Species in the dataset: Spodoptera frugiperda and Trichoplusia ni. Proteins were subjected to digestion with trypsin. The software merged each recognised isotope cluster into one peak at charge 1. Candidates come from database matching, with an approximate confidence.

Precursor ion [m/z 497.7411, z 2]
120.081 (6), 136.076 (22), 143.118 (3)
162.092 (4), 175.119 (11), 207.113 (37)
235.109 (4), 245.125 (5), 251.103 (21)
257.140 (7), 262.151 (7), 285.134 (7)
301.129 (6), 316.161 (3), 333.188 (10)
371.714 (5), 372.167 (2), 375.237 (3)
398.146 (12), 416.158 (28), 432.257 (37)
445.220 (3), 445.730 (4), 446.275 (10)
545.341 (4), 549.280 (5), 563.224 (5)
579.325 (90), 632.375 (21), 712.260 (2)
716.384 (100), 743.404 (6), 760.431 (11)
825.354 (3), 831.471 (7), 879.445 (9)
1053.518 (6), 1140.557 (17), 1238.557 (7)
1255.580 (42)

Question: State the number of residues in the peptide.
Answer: Residues: 8.

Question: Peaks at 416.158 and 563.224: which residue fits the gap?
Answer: The gap amounts to 147.066; the matching residue is phenylalanine (F) at residue mass 147.068.

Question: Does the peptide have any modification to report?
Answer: No, none.

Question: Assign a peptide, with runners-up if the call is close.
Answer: DYHFVASR
ID confidence: 99%
Alternative assignments: none found

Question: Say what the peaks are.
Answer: y6 (716.38), y5 (579.33), y4 (432.26), b3 (416.16), imm Y (136.08), a2 (251.10), b3-H2O (398.15), y1 (175.12), y3 (333.19), y7 (879.45), y2 (262.15), int HF-CO (257.14), int HF (285.13), imm F (120.08), int YH (301.13), b4 (563.22), y2-NH3 (245.13), y3-NH3 (316.16)

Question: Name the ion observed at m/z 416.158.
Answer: m/z 416.158 is identified as b3, representing the first 3 residues (DYH), charge 1+.

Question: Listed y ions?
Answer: y1, y2, y3, y4, y5, y6 and y7.

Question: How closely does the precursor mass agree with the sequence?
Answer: By calculation the m/z is 497.7407, which means an error of +0.8 ppm.